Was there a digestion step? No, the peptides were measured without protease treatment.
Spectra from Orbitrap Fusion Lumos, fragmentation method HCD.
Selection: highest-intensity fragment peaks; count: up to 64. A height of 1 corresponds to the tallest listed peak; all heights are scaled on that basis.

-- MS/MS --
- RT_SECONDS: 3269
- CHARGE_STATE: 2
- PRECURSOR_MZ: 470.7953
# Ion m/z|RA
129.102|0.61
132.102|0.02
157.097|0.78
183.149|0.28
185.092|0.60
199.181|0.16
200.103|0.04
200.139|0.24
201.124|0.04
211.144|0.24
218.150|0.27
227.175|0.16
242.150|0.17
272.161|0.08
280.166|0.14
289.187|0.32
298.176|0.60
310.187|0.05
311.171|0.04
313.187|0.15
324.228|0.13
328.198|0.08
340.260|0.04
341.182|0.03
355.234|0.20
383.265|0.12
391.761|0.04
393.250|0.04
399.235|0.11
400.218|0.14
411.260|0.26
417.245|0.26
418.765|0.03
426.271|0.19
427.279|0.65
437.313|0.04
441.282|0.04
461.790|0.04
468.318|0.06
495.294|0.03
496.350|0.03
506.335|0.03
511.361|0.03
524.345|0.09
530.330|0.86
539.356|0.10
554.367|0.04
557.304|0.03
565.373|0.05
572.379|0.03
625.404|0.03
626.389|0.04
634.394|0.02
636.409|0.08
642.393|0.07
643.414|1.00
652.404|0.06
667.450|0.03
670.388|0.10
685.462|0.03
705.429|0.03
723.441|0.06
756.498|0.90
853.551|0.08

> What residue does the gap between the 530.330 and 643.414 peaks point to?
Subtraction gives 113.084, which matches the residue mass of leucine or isoleucine (L/I) (113.084).

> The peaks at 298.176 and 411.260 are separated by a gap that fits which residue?
Observed difference: 113.084. Matching residue: leucine or isoleucine (L/I). Residue mass: 113.084.

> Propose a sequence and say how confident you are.
1) SLPLLREL (highly likely, 90%)
2) LPSLAIQSL-[Amidated] (less likely, 5%)
Another sequence also explains some of the peaks.

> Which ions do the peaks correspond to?
y5+ = 643.414; y4+ = 530.330; y7++ = 427.279; b3+ = 298.176; y3+ = 417.245; b4+ = 411.260; b3-H2O+ = 280.166; y3-NH3+ = 400.218; internal LPL = 324.228; a4+ = 383.265; y3-H2O+ = 399.235; b5+ = 524.345; y7+ = 853.551; y6-NH3+ = 723.441; b4-H2O+ = 393.250; internal LPLL = 437.313; b2+ = 201.124; precursor-H2O++ = 461.790; y5-NH3+ = 626.389; y5-H2O+ = 625.404; y7-NH3++ = 418.765; b5-H2O+ = 506.335; a5+ = 496.350; y1+ = 132.102

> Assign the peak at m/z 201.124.
The signal at m/z 201.124 is annotated b2+: the first 2 residues (SL), charge 1+.

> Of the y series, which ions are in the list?
y1, y3, y4, y5 and y7.